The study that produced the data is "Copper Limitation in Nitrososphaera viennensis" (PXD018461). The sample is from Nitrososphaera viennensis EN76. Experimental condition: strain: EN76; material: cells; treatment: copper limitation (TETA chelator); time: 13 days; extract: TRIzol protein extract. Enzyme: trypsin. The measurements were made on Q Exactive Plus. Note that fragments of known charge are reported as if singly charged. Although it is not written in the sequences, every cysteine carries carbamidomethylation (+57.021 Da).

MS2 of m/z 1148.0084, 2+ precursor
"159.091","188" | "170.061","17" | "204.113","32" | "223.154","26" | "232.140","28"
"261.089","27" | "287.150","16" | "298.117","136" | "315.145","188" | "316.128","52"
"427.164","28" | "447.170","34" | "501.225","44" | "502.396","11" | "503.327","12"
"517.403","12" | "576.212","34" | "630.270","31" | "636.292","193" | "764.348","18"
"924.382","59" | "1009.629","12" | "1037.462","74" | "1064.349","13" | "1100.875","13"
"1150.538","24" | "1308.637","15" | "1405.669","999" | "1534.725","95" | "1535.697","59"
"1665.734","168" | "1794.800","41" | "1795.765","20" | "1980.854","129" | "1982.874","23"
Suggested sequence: WQWEMEPGTLLCQPCFGR
Estimated confidence: very high, 99%
Elemental formula: C102H147N27O28S3; Theoretical neutral mass: 2294.0071 Da; Precursor error: -2.1 ppm; Share of listed intensity explained: 90%; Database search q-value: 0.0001; From protein: Uncharacterized protein (NVIE_014540, A0A060HK71); Residues: 116-133; Organism: Nitrososphaera viennensis; Observed mass: 2294.002 Da; Stretches of unproven order: W1-Q2, G8-T9, P14-F16, G17-R18
Annotation: {"y(2)": 232.140, "y(5)": 636.292, "y(6)": 764.348, "y(7)": 924.382, "y(8)": 1037.462, "y(9)": 1150.538, "y(11)": 1308.637, "y(12)": 1405.669, "y(13)": 1534.725, "y(14)": 1665.734, "y(15)": 1794.800, "y(16)": 1980.854, "b(2)": 315.145, "b(3)": 501.225, "b(4)": 630.270, "b(2)-17": 298.117, "a(2)": 287.150, "internal EM": 261.089, "internal WE": 316.128, "internal WEM": 447.170, "internal WEME": 576.212, "W immonium": 159.091}